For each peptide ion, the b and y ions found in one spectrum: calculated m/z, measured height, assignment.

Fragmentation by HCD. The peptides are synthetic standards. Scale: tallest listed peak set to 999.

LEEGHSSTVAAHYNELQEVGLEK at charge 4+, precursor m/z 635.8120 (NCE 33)
147.11	259	y_1
243.13	310	b_2
273.17	32	y_5++
276.16	273	y_2
283.63	35	b_5++
370.66	16	b_7++
372.18	31	b_3
389.24	83	y_3
401.72	21	y_7++
421.19	21	b_8++
429.20	18	b_4
446.26	596	y_4
499.56	30	b_14+++
542.58	31	b_15+++
545.33	411	y_5
566.26	114	b_5
610.29	131	b_12++
629.99	39	y_17+++
653.29	35	b_6
674.37	424	y_6
691.82	125	b_13++
704.68	58	y_19+++
723.69	29	y_20+++
729.86	88	y_12++
740.32	81	b_7
748.84	285	b_14++
755.70	27	b_21+++
765.38	41	y_13++
766.70	95	y_21+++
798.71	60	b_22+++
800.90	88	y_14++
802.43	414	y_7
809.72	149	y_22+++
813.36	999	b_15++
841.37	74	b_8
850.44	44	y_15++
869.91	155	b_16++
915.51	72	y_8
933.93	82	b_17++
944.48	61	y_17++
987.99	81	y_18++
998.46	55	b_18++
1011.47	48	b_10
1082.51	73	b_11
1158.60	96	y_10
1219.57	31	b_12
1321.66	82	y_11

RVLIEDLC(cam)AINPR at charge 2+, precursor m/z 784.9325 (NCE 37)
175.12	265	y_1
256.18	58	b_2
272.17	462	y_2
369.26	68	b_3
386.21	99	y_3
482.34	68	b_4
499.30	85	y_4
500.27	29	b_8++
570.34	106	y_5
611.39	194	b_5
726.41	999	b_6
730.37	112	y_6
839.50	209	b_7
843.45	894	y_7
958.48	255	y_8
999.53	128	b_8
1070.57	398	b_9
1087.52	294	y_9
1183.65	186	b_10
1200.60	241	y_10
1297.69	310	b_11
1313.69	335	y_11
1394.75	38	b_12
1412.76	279	y_12

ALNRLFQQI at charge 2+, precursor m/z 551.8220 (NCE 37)
132.10	291	y_1
185.13	279	b_2
228.14	44	b_4++
260.16	108	y_2
284.68	16	b_5++
299.17	52	b_3
358.22	29	b_6++
388.22	11	y_3
422.25	28	b_7++
455.27	939	b_4
486.27	25	b_8++
568.36	567	b_5
715.42	999	b_6
804.47	55	y_6
843.48	939	b_7
918.52	414	y_7
971.54	220	b_8
1031.60	25	y_8

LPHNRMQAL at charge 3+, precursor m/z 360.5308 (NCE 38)
132.10	999	y_1
203.14	144	y_2
211.14	192	b_2
309.67	123	y_5++
309.68	123	b_5++
375.20	47	b_6++
435.22	65	y_7++
439.23	58	b_7++
618.34	157	y_5
618.35	157	b_5
732.38	272	y_6
869.44	175	y_7

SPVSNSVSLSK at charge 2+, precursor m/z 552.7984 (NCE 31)
147.11	249	y_1
185.09	398	b_2
234.14	203	y_2
284.16	232	b_3
371.19	102	b_4
434.26	103	y_4
509.28	647	y_10++
533.33	77	y_5
620.36	94	y_6
734.40	235	y_7
821.44	999	y_8
920.50	477	y_9

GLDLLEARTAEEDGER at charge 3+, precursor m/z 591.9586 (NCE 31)
171.11	193	b_2
175.12	103	y_1
181.10	8	y_3++
286.14	300	b_3
304.16	5	y_2
361.18	227	y_3
399.22	67	b_4
434.75	4	b_8++
476.21	50	y_4
512.31	14	b_5
531.74	33	y_9++
567.26	328	y_10++
605.25	54	y_5
631.78	554	y_11++
688.33	878	y_12++
734.30	46	y_6
735.86	18	b_14++
744.87	384	y_13++
802.38	999	y_14++
805.33	25	y_7
906.38	44	y_8
969.54	5	b_9

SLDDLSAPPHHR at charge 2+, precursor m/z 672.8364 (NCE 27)
175.12	89	y_1
201.12	141	b_2
312.18	100	y_2
316.15	70	b_3
357.69	11	y_6++
401.21	20	y_7++
431.18	222	b_4
449.24	20	y_3
457.75	88	y_8++
515.26	88	y_9++
544.26	74	b_5
546.29	82	y_4
572.78	114	y_10++
629.32	13	y_11++
631.29	46	b_6
643.34	999	y_5
702.33	65	b_7
714.38	251	y_6
799.38	10	b_8
801.41	467	y_7
914.50	73	y_8
1029.52	57	y_9
1033.49	38	b_10
1144.55	113	y_10
1170.55	43	b_11

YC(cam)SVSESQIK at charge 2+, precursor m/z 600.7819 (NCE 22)
147.11	43	y_1
260.20	22	y_2
324.10	615	b_2
388.26	12	y_3
411.13	97	b_3
475.29	64	y_4
510.20	44	b_4
519.25	171	y_9++
597.23	13	b_5
604.33	62	y_5
691.36	353	y_6
726.28	12	b_6
790.43	150	y_7
813.31	5	b_7
877.46	999	y_8
941.37	12	b_8
1037.49	63	y_9
1054.45	23	b_9

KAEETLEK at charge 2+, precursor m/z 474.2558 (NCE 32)
147.11	435	y_1
200.14	77	b_2
276.16	123	y_2
389.24	98	y_3
490.29	103	y_4
748.37	267	y_6
819.41	999	y_7